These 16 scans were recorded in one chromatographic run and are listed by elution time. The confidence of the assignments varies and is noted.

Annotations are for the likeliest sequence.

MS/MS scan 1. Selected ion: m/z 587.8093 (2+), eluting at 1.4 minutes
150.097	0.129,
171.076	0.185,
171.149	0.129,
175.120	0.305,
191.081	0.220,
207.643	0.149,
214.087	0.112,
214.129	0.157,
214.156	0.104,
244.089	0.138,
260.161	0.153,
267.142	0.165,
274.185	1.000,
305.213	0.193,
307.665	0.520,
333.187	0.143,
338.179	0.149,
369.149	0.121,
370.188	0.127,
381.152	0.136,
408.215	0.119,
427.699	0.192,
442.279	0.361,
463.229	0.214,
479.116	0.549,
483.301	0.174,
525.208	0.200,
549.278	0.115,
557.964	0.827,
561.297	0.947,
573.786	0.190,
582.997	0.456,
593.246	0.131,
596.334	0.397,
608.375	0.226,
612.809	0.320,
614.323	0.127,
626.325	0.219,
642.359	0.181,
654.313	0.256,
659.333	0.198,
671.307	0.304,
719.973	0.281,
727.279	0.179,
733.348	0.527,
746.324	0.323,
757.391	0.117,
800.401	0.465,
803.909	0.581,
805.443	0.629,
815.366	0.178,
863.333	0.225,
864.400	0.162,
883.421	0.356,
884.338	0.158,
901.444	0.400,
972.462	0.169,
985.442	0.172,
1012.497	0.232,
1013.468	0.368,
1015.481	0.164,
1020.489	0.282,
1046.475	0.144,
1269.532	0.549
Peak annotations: no ion series assigned
Best hit: none found
Precursor neutral mass: 1173.604 Da

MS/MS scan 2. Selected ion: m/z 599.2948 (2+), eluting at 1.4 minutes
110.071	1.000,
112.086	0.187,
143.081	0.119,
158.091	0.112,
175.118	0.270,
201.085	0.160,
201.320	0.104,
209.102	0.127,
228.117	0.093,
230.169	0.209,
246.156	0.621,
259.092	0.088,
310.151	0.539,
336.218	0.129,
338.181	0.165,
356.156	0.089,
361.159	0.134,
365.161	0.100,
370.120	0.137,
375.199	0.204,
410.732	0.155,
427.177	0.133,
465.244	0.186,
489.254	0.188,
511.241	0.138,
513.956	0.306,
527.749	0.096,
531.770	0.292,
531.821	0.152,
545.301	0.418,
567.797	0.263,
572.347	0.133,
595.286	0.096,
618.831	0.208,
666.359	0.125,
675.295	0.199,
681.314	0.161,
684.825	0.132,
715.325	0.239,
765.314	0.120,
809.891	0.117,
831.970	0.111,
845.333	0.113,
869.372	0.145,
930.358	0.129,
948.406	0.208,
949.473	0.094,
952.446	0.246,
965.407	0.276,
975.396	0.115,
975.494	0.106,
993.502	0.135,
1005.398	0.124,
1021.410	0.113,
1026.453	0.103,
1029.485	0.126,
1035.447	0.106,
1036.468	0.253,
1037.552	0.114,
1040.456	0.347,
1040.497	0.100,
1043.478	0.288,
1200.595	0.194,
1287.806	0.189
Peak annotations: 175.118 is y1, 246.156 is y2, 375.199 is y3, 465.244 is b1, 952.446 is b5, 158.091 is y1-NH3, 715.325 is y6-H2O, 666.359 is a3, 112.086 is R-NH3 immonium
Best hit: [TMTpro]-C[Carbamidomethyl]TQEEAR (low)
Precursor neutral mass: 1196.575 Da

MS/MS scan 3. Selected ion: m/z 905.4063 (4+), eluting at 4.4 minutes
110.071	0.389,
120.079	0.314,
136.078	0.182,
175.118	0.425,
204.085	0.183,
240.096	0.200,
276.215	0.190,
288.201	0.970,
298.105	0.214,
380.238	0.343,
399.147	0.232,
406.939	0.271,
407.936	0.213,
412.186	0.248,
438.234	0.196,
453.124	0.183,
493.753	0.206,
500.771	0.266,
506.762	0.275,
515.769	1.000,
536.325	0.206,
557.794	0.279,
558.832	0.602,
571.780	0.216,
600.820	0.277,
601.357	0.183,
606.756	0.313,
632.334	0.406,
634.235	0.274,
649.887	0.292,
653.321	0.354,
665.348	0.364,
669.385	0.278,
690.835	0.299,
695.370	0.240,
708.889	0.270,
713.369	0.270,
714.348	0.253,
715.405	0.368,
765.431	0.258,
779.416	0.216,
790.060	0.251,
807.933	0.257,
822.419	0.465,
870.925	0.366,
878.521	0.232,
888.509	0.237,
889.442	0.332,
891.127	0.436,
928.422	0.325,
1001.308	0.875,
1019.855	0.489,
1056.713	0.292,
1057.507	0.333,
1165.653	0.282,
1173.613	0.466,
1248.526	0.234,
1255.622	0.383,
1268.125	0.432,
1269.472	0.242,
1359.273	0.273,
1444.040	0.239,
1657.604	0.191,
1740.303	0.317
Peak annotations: no ion series assigned
Best hit: unidentified
Precursor neutral mass: 3617.596 Da

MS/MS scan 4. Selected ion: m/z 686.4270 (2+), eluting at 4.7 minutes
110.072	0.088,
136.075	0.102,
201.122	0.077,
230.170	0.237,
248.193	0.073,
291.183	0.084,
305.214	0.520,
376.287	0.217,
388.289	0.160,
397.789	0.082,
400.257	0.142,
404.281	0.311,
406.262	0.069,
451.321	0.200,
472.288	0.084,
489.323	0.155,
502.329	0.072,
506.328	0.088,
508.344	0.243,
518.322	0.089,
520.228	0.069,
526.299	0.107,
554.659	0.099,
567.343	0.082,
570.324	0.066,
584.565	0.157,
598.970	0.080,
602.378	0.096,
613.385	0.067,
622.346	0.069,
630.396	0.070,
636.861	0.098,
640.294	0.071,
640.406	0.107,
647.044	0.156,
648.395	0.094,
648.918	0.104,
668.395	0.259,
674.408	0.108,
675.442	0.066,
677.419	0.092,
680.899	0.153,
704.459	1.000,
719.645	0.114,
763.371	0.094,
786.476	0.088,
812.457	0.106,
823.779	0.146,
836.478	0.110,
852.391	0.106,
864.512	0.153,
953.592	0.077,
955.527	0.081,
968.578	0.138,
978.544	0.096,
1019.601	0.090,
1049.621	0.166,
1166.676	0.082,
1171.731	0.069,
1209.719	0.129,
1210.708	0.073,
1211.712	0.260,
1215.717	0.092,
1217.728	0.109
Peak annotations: no ion series assigned
Best hit: no peptide assigned
Precursor neutral mass: 1370.839 Da

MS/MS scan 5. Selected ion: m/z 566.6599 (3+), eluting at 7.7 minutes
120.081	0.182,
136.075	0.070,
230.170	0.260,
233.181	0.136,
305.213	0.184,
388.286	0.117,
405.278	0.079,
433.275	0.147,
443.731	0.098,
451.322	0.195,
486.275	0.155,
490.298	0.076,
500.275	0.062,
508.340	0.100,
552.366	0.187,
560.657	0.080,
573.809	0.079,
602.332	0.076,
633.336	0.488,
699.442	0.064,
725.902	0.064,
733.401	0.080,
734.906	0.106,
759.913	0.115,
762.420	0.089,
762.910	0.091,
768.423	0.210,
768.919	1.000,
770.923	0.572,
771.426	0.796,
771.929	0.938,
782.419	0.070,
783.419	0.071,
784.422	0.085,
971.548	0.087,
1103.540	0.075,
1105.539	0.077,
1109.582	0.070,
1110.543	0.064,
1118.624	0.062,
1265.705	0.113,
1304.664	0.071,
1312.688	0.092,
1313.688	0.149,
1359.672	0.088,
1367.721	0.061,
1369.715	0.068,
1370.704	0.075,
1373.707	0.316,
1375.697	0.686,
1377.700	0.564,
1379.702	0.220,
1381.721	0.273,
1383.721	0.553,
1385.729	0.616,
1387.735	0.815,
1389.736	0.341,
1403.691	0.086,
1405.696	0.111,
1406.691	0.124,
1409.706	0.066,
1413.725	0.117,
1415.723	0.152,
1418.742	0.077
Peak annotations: no ion series assigned
Best hit: no reliable match
Precursor neutral mass: 1696.958 Da

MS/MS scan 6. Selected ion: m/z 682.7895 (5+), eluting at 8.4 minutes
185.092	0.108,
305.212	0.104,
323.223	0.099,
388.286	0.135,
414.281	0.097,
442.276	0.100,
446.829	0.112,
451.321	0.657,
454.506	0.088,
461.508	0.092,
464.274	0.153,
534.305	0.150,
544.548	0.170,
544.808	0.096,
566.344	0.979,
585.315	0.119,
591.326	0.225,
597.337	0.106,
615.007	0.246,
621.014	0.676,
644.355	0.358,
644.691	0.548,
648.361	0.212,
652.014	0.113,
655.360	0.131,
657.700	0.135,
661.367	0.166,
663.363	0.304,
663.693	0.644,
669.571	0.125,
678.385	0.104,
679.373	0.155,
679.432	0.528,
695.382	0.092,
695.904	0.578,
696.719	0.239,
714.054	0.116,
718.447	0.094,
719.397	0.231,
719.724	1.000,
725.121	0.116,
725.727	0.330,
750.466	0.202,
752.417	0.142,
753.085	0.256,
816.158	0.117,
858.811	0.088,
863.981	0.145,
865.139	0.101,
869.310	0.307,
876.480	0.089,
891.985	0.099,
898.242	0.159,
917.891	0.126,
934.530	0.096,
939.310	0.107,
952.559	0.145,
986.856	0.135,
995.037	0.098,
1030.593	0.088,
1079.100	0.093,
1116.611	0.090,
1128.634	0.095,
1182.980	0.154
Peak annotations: 451.321 is y1, 566.344 is y2, 679.432 is y3, 750.466 is y4, 952.559 is y6, 442.276 is b1, 695.904 is b7^2+, 464.274 is b7^3+, 597.337 is b11^3+, 621.014 is b12^3+, 644.691 is b13^3+, 995.037 is b14^2+, 663.693 is b14^3+, 696.719 is b15^3+, 725.727 is b16^3+, 1079.100 is b16-H2O^2+, 1128.634 is b17-H2O^2+, 414.281 is a1, 679.373 is prec-NH3^5+, 305.212 is cleaved tag
Best hit: [TMTpro]-HFNTGPK[TMTpro]PNSTAAGVSVIATTALDK[TMTpro] (very high)
Chemical formula: C133[13C]21H252N34[15N]6O45 | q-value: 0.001 | Protein match: Serine/threonine-protein kinase DCLK1 (DCLK1, O15075) | Species: Homo sapiens | Precursor neutral mass: 3408.911 Da

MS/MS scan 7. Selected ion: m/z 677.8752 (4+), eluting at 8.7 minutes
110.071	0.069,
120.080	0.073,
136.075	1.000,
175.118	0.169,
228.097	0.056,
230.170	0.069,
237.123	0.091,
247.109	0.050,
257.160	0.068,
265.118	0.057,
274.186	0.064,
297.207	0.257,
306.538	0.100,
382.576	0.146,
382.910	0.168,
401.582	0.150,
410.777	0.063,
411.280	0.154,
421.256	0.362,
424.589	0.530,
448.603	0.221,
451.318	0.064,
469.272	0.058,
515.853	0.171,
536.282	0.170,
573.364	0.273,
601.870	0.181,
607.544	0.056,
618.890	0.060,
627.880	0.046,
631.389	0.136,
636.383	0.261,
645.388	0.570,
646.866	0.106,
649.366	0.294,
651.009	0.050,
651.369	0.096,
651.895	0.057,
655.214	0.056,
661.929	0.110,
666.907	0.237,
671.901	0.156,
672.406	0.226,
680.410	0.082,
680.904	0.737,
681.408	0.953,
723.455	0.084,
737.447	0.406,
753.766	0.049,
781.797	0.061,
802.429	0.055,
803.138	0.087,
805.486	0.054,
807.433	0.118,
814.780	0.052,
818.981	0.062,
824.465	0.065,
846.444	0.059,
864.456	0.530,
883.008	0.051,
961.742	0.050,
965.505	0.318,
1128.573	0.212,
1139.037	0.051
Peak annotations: no ion series assigned
Best hit: unknown
Precursor neutral mass: 2707.472 Da

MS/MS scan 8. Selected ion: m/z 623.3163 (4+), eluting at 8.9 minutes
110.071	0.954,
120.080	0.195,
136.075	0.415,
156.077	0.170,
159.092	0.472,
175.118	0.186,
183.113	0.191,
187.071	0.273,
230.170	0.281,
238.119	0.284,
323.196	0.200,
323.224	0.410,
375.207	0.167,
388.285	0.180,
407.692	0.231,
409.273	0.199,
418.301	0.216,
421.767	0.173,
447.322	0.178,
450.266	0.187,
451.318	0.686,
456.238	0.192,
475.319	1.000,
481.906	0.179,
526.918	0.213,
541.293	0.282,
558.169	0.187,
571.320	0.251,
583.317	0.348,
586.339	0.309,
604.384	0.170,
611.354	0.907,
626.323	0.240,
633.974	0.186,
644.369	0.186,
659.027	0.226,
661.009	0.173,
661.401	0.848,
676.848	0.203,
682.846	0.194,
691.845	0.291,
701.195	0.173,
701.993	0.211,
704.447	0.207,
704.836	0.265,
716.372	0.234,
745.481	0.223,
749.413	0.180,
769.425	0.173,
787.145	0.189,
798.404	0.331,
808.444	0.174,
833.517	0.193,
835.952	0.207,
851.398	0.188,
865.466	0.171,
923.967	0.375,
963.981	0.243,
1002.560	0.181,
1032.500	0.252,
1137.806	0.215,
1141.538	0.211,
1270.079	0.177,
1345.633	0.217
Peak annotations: no ion series assigned
Best hit: unknown
Precursor neutral mass: 2489.236 Da

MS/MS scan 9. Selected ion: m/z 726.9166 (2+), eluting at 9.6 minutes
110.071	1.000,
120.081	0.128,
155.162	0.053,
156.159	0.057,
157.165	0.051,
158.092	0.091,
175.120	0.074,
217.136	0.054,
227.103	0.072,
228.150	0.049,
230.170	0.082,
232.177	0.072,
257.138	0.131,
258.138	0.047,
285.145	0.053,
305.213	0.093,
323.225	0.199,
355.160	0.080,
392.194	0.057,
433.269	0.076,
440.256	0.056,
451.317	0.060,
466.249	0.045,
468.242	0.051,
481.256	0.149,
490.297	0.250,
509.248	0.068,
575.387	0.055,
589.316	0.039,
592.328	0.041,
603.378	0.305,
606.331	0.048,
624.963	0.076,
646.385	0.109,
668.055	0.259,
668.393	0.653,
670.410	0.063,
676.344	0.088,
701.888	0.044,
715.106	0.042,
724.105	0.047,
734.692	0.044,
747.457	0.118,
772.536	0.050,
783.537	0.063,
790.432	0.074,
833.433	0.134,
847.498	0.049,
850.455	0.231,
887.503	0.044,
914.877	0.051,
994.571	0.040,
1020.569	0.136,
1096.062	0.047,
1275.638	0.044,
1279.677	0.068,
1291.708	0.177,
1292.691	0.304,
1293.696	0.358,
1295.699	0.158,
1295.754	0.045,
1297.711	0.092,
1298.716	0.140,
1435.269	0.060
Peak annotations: 175.120 is y1, 606.331 is y5, 850.455 is y7, 1020.569 is y9, 433.269 is b1, 490.297 is b2, 603.378 is b3, 847.498 is b5, 994.571 is b6, 158.092 is y1-NH3, 589.316 is y5-NH3, 833.433 is y7-NH3, 575.387 is a3, 392.194 is internal-PFF, 676.344 is internal-PFFGQV, 120.081 is F immonium, 305.213 is cleaved tag
Best hit: [TMTpro]-QGIPFFGQVR (very high)
Chemical formula: C62[13C]7H106N16[15N]2O16 | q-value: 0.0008 | Protein match: Alpha-2-macroglobulin (A2M, P01023) | Species: Homo sapiens | Precursor neutral mass: 1451.819 Da

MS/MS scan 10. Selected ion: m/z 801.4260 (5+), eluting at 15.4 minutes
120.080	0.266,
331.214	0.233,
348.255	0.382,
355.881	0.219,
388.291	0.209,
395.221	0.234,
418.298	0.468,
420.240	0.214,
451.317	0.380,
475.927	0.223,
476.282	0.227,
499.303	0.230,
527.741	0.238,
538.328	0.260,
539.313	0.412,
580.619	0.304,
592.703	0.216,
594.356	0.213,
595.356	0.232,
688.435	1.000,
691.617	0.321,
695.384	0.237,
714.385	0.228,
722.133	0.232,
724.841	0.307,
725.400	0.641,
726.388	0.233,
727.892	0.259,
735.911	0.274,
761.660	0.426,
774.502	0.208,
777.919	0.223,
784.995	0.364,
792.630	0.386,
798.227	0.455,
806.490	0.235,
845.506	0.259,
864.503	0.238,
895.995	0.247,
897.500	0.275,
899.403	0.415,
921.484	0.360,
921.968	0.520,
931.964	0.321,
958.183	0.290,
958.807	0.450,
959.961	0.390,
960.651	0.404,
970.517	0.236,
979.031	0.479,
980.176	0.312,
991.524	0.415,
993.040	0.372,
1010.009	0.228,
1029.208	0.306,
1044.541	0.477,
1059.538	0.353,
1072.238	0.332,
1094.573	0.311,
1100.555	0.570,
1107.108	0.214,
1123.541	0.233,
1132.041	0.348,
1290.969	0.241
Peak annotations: 735.911 is y14^2+, 1010.009 is y19^2+, 1132.041 is y21^2+, 594.356 is b3, 725.400 is b4, 806.490 is b9^2+, 993.040 is b12^2+, 1123.541 is y21-NH3^2+, 348.255 is a1, 120.080 is F immonium
Best hit: [TMTpro]-AFAMIIDK[TMTpro]LEEDINSSM[Oxidation]TNSTAASRPPVTLR (low)
Precursor neutral mass: 4002.094 Da

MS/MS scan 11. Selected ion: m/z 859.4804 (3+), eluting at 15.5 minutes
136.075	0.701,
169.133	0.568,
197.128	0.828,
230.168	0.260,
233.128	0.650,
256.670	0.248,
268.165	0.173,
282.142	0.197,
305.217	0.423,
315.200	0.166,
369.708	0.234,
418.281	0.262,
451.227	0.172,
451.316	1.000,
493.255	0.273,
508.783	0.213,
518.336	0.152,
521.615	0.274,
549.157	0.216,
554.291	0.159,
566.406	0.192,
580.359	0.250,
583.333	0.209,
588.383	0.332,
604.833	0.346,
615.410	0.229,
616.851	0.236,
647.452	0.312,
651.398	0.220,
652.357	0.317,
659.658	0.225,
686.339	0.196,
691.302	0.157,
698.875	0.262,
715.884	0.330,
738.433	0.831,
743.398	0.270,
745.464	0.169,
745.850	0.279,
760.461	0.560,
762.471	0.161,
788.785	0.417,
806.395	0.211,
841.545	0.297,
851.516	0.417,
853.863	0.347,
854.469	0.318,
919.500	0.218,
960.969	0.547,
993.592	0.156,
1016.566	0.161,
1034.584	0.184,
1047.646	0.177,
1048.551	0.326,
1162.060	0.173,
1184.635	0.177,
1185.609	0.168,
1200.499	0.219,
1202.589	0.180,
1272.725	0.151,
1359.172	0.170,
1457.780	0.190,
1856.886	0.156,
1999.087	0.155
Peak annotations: no ion series assigned
Best hit: not identified
Precursor neutral mass: 2575.419 Da

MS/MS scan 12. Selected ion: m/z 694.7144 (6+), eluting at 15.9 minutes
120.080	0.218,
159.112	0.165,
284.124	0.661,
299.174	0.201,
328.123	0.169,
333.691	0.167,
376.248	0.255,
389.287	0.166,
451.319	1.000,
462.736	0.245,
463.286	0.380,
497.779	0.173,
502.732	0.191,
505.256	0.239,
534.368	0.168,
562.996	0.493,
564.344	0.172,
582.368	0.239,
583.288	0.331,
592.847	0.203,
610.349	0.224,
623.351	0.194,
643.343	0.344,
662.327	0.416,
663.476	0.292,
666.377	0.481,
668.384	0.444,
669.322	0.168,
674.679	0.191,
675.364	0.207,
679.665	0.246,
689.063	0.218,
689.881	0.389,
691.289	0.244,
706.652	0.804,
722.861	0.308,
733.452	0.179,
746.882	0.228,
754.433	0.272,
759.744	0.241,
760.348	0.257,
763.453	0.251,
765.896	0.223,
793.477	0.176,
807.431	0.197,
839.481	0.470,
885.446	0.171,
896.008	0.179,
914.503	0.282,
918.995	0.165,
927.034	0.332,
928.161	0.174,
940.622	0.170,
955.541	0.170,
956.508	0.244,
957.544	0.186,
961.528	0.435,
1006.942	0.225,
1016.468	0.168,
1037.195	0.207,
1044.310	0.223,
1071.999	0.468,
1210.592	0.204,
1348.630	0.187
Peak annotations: 451.319 is y1, 663.476 is y3, 793.477 is y13^2+, 376.248 is b1, 463.286 is b2, 610.349 is b3, 582.368 is a3, 120.080 is F immonium
Best hit: [TMTpro]-ASFANEDGQVSPGSLLLAGAIAGM[Oxidation]PAASLVTPADVIK[TMTpro] (low)
Precursor neutral mass: 4162.243 Da

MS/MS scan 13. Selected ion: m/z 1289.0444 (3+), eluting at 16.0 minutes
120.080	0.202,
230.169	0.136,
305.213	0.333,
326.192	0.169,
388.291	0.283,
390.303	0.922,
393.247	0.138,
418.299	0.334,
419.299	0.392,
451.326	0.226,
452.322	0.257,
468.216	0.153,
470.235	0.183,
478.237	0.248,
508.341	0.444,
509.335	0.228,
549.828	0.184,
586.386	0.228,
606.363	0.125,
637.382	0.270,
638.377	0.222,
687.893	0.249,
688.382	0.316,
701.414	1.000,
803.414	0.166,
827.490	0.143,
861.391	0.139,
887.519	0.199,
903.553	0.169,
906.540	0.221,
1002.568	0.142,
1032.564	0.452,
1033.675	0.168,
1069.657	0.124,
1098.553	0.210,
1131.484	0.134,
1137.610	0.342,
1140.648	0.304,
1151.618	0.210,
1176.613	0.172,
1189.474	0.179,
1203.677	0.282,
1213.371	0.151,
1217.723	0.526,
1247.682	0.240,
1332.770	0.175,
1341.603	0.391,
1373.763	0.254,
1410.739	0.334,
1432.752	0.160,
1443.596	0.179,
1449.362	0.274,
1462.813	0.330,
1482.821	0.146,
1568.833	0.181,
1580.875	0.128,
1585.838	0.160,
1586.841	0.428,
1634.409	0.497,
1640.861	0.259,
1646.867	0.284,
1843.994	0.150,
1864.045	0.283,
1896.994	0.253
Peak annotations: 451.326 is y1, 508.341 is y2, 637.382 is y3, 1032.564 is y6, 1373.763 is y9, 1585.838 is y11, 418.299 is b1, 586.386 is b3, 701.414 is b4, 887.519 is b6, 1140.648 is b15^2+, 1568.833 is y11-NH3, 1137.610 is y14-NH3^2+, 1432.752 is y19-NH3^2+, 390.303 is a1, 120.080 is F immonium, 305.213 is cleaved tag
Best hit: [TMTpro]-LPADVSPINYSLC[Carbamidomethyl]LK[TMTpro]PDLLDFTFEGK[TMTpro] (high)
Chemical formula: C160[13C]21H285N33[15N]6O50S | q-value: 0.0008 | Protein match: Puromycin-sensitive aminopeptidase (NPEPPS, P55786) | Species: Homo sapiens | Precursor neutral mass: 3864.111 Da

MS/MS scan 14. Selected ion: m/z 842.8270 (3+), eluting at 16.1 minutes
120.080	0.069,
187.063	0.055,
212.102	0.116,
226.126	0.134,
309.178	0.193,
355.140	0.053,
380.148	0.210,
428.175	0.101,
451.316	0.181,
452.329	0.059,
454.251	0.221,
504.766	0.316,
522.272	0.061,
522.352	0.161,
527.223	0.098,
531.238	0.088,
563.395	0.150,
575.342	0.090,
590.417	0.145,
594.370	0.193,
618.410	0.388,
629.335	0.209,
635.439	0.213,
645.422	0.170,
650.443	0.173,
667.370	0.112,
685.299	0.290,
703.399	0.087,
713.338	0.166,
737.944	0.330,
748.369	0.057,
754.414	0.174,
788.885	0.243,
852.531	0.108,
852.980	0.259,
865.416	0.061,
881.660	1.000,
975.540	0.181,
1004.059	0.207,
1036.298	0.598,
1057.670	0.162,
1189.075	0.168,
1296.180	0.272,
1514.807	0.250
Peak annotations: no ion series assigned
Best hit: unassigned
Precursor neutral mass: 2525.459 Da

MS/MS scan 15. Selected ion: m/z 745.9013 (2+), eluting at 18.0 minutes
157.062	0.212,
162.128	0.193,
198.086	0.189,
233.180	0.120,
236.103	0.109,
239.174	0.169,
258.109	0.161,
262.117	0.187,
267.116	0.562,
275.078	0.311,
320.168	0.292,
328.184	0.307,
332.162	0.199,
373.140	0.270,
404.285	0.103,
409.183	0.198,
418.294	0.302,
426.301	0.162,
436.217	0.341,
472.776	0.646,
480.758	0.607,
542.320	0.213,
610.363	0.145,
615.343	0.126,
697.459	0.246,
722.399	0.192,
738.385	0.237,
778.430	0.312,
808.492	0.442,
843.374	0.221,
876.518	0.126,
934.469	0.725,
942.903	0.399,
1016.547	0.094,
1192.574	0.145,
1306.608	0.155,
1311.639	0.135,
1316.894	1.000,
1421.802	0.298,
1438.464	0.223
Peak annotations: no ion series assigned
Best hit: unidentified
Precursor neutral mass: 1489.788 Da

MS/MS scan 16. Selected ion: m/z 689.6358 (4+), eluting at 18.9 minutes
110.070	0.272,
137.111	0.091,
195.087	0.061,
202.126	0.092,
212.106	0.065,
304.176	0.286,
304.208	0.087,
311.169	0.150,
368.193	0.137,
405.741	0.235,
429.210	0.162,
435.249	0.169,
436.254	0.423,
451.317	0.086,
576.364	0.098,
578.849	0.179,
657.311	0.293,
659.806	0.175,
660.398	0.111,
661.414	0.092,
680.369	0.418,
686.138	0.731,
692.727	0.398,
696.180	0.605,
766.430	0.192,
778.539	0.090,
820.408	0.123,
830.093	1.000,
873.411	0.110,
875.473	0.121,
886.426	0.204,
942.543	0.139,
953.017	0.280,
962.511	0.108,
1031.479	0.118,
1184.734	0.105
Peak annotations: no ion series assigned
Best hit: none found
Precursor neutral mass: 2754.514 Da

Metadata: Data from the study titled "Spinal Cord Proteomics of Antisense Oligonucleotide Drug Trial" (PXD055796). The specimen is from Homo sapiens. Sample conditions: run type: fraction series; material: spinal cord tissue; extract: high-pH reversed-phase peptide fraction; fraction: 24. The enzyme used for digestion was trypsin. Instrument and fragmentation method: Orbitrap Astral, HCD.